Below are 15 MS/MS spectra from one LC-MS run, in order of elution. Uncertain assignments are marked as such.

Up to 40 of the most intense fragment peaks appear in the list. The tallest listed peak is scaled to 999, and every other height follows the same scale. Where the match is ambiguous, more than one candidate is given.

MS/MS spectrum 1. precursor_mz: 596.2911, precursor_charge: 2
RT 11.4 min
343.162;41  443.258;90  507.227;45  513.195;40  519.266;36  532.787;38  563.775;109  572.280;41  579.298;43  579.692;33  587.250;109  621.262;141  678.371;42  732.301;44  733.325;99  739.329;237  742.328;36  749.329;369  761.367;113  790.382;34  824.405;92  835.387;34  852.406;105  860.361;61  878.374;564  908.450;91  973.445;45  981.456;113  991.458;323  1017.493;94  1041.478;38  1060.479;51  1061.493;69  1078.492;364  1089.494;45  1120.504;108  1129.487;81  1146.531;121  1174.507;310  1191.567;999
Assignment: LSIEQNDAC(pam)K (confidence 70%); anything else (confidence 30%)
Marked peaks:
878.374 → y7
749.329 → y6
1078.492 → y9
991.458 → y8
443.258 → b4
860.361 → y7-H2O
1060.479 → y9-H2O
507.227 → y4
973.445 → y8-H2O
732.301 → y6-NH3

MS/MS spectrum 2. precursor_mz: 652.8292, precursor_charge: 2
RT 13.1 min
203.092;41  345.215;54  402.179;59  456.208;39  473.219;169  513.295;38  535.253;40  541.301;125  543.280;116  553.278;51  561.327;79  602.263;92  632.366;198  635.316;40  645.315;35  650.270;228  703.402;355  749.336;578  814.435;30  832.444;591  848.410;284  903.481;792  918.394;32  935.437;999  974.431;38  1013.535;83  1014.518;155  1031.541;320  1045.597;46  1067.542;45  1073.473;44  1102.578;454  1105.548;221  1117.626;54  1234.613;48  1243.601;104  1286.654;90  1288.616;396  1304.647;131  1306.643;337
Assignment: AMAQAEAAE(me)TAVK (confidence 60%); AMAQAEAAETAVK(me) (confidence 15%); anything else (confidence 25%)
Marked peaks for the leading candidate:
903.481 → y9
832.444 → y8
1102.578 → y11
703.402 → y7
1031.541 → y10
632.366 → y6
473.219 → b5
1014.518 → y10-NH3
543.280 → y11-NH3^2
602.263 → b6
1013.535 → y10-H2O
561.327 → y5
402.179 → b4
814.435 → y8-H2O

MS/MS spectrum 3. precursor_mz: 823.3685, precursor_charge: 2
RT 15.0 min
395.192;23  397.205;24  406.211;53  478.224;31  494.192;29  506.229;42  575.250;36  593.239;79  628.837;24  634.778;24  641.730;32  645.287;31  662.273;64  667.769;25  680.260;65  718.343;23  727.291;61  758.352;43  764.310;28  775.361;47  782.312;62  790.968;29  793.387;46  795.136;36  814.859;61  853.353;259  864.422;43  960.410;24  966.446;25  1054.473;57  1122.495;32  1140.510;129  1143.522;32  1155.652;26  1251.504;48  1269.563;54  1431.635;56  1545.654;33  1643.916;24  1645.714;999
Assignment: VDYQSSLATC(cam)DGSSR (confidence 99%)
Mods: carbamidomethylation on C10
Marked peaks:
853.353 → y8
1140.510 → y11
662.273 → b6-H2O
782.312 → y7
814.859 → parent-NH3^2
1431.635 → y13
406.211 → y4
775.361 → b7-H2O
793.387 → b7
864.422 → b8
506.229 → b4
575.250 → b5-H2O
1122.495 → y11-H2O
494.192 → int. DYQS
764.310 → y7-H2O
966.446 → y9
634.778 → y12^2

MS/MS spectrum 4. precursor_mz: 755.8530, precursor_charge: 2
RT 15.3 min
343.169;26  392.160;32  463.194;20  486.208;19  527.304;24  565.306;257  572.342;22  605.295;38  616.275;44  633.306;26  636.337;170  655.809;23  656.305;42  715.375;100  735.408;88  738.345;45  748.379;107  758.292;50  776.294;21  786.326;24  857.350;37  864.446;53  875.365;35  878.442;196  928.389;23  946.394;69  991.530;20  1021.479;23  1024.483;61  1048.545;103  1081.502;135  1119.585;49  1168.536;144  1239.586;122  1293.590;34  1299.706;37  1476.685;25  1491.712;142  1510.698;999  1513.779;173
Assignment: EAAASGC(cam)EVAPSSFK (confidence 99%)
Mods: carbamidomethylation on C7
Marked peaks:
1510.698 → parent
565.306 → y5
636.337 → y6
1168.536 → y11
1081.502 → y10
1239.586 → y12
735.408 → y7
946.394 → b10
1024.483 → y9
864.446 → y8
758.292 → b8-H2O
857.350 → b9-H2O
875.365 → b9
1293.590 → y13-NH3
343.169 → b4
928.389 → b10-H2O
655.809 → y13^2
776.294 → b8

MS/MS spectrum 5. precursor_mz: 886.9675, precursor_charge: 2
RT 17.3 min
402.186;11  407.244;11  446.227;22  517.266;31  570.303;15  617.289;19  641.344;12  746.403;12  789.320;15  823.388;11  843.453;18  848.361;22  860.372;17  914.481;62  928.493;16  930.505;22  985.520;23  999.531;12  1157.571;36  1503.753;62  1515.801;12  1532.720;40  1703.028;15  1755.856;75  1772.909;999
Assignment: GVIHYATTSGAVVAPDSK (confidence 90%)
Mods: none
Marked peaks:
1503.753 → y15
517.266 → y5
446.227 → y4
930.505 → y10
843.453 → y9
570.303 → b5
641.344 → b6
407.244 → b4

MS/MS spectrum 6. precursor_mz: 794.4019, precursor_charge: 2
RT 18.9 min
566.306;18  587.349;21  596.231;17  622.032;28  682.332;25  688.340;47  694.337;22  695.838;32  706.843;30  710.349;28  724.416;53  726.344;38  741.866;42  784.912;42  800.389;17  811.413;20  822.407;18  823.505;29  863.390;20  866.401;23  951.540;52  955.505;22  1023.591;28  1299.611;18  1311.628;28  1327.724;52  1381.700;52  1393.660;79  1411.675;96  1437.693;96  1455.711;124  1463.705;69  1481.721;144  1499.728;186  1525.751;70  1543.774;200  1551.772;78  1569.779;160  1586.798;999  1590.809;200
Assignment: SGDYNVQVHVIEAR selected as M+1 (confidence 70%); anything else (confidence 30%)
Marked peaks:
1586.798 → parent
1481.721 → y13-H2O
724.416 → y6
1327.724 → y11
951.540 → y8
741.866 → y13-NH3^2
706.843 → b13^2
587.349 → y5
863.390 → b8

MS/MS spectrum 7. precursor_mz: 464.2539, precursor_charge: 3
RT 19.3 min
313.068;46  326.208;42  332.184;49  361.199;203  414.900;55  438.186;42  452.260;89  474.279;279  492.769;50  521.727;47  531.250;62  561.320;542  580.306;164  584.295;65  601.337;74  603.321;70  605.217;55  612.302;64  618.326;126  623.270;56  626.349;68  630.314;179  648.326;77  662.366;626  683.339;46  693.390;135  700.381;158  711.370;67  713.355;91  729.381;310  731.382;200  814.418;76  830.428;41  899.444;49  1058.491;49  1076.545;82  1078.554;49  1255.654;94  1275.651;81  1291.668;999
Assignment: VSKEQ(deam)GVTSLWR (confidence 95%)
Mods: deamidation on Q5
Marked peaks:
1291.668 → y11
662.366 → y5
561.320 → y4
729.381 → b7
474.279 → y3
361.199 → y2
630.314 → b6
1076.545 → y9
711.370 → b7-H2O
612.302 → b6-H2O
899.444 → b9-H2O
830.428 → b8

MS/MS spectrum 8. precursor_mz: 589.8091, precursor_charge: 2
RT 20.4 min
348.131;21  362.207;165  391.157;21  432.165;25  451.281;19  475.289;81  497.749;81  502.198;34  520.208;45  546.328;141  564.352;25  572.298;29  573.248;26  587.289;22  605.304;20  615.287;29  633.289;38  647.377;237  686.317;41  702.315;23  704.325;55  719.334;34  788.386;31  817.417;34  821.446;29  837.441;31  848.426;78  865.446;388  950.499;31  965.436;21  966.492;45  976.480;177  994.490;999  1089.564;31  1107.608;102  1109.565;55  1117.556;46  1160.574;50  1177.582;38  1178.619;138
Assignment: AIEW(diox)TAISQK (confidence 90%)
Mods: dioxidation on W4 | From protein: ATP synthase subunit d (AM587_10013857, A0A0W8C9J6)
Marked peaks:
994.490 → y8
865.446 → y7
647.377 → y6
976.480 → y8-H2O
362.207 → y3
546.328 → y5
1178.619 → parent
497.749 → y8^2
475.289 → y4
848.426 → y7-NH3
704.325 → b6
520.208 → int. EW(diox)TA
686.317 → b6-H2O
633.289 → b5
817.417 → b7
1089.564 → y9-H2O
615.287 → b5-H2O

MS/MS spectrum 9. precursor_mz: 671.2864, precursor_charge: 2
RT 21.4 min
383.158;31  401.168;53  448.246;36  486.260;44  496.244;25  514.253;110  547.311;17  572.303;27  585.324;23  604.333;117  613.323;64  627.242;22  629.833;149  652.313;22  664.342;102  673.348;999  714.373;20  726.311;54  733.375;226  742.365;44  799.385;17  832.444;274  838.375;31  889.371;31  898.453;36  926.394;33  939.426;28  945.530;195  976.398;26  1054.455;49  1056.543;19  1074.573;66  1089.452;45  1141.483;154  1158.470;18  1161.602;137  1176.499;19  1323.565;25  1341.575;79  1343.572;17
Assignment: AESDTDAHVYSF (confidence 90%)
Mods: none
Marked peaks:
1141.483 → y10
1341.575 → parent
1054.455 → y9
1089.452 → b10
926.394 → b9
838.375 → y7
939.426 → y8
652.313 → y5
1176.499 → b11
1158.470 → b11-H2O

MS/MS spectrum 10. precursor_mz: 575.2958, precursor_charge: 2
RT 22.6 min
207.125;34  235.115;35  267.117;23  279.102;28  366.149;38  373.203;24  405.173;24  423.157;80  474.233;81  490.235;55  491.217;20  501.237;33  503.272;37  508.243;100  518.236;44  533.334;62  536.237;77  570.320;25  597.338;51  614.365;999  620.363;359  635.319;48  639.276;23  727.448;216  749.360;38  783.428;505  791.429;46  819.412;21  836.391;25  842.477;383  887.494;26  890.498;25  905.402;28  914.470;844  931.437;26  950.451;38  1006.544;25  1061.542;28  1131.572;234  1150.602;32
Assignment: SFMYSTIATK selected as M+1 (confidence 90%)
Mods: none
Marked peaks:
914.470 → y8
783.428 → y7
620.363 → y6
533.334 → y5
366.149 → b3
1061.542 → y9

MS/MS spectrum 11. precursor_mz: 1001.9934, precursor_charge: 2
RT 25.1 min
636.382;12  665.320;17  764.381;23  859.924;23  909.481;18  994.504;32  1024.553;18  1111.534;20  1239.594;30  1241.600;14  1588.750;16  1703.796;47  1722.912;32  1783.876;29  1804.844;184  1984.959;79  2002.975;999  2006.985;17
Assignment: VVTN(deam)SYVQSDGSEINVYK (confidence 90%)
Mods: deamidation on N4
Marked peaks:
2002.975 → parent
1804.844 → y16
1703.796 → y15
1239.594 → y11
764.381 → b7
1111.534 → y10
909.481 → y8
665.320 → b6
1588.750 → y14
636.382 → y5

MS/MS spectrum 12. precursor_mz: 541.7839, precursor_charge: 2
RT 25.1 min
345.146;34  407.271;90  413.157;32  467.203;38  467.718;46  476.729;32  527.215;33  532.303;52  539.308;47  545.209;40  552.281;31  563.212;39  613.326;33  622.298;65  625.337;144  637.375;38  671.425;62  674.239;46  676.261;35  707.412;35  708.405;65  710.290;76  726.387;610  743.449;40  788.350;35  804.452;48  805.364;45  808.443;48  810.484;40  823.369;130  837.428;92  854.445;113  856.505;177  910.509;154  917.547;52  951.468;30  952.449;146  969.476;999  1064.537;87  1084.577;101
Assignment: LN(deam)QTSMFIK (confidence 98%)
Mods: deamidation on N2
Marked peaks:
969.476 → y8
726.387 → y6
952.449 → y8-NH3
625.337 → y5
823.369 → b7
854.445 → y7
837.428 → y7-NH3
407.271 → y3
805.364 → b7-H2O
476.729 → y8-NH3^2
951.468 → y8-H2O

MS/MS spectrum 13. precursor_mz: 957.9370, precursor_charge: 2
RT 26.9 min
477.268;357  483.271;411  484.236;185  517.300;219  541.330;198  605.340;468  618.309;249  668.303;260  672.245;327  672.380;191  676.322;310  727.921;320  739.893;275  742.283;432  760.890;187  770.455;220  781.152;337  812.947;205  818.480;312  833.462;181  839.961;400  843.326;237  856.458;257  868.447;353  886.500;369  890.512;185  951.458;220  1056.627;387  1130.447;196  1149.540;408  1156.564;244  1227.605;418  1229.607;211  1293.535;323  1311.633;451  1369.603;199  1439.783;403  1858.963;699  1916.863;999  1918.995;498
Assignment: NNQ(deam)C(cam)GIATDATYPIM(ox)TK (confidence 30%); NN(deam)QC(cam)GIATDATYPIM(ox)TK (confidence 25%); anything else (confidence 45%)
Marked peaks for the leading candidate:
605.340 → y5
742.283 → b7-NH3
1227.605 → y11
1156.564 → y10
843.326 → b8-NH3
1130.447 → b11-NH3

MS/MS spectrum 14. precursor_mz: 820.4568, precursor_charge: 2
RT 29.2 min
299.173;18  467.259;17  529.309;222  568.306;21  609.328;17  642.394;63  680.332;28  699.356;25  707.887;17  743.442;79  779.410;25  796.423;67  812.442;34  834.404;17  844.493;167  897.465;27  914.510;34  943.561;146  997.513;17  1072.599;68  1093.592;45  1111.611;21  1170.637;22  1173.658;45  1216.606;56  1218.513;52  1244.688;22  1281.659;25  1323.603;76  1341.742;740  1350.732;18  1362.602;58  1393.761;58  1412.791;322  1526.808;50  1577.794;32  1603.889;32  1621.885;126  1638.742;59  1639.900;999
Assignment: LNAPATEVTTLPSGLR (confidence 99%)
Mods: none
Marked peaks:
1639.900 → parent
1341.742 → y13
1412.791 → y14
529.309 → y5
844.493 → y8
943.561 → y9
743.442 → y7
1072.599 → y10
796.423 → b8
642.394 → y6
1526.808 → y15
1093.592 → b11-H2O
1173.658 → y11
680.332 → b7-NH3
897.465 → b9
1244.688 → y12
568.306 → b6
1111.611 → b11
299.173 → b3
467.259 → b5

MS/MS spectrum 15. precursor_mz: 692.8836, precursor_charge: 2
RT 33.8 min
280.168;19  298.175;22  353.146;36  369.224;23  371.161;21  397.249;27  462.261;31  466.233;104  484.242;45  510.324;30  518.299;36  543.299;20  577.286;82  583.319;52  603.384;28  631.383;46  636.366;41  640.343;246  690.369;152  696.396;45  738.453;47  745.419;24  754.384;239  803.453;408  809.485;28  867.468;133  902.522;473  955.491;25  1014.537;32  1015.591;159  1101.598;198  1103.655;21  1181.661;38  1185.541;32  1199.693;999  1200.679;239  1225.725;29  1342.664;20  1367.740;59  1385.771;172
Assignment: LAVSFLNPTLN(-nh3)GR (confidence 35%); anything else (confidence 65%)
Marked peaks:
640.343 → y6
754.384 → y7
867.468 → y8
631.383 → b6
518.299 → b5
1014.537 → y9
603.384 → a6
745.419 → b7

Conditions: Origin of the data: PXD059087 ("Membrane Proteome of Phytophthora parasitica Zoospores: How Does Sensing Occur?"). Sample from Phytophthora nicotianae. The study asks which membrane proteins of Phytophthora parasitica zoospores could mediate environmental sensing, and whether they are polarized between flagella and cell body. Flagella and cell bodies were separated by vortexing, enriched for membrane proteins, gel-fractionated into bands and analysed by label-free LC-MS/MS in four biological replicates per fraction. Conditions of this sample: material: zoospore flagella membrane fraction; time: zoospore stage; medium: V8 liquid medium, then 2% water agar for 7 days, zoospores released in water; extract: membrane-enriched (Mem-PER), SDS-PAGE gel band in-gel tryptic digest. Protein cleavage by trypsin. Instrument = timsTOF Pro.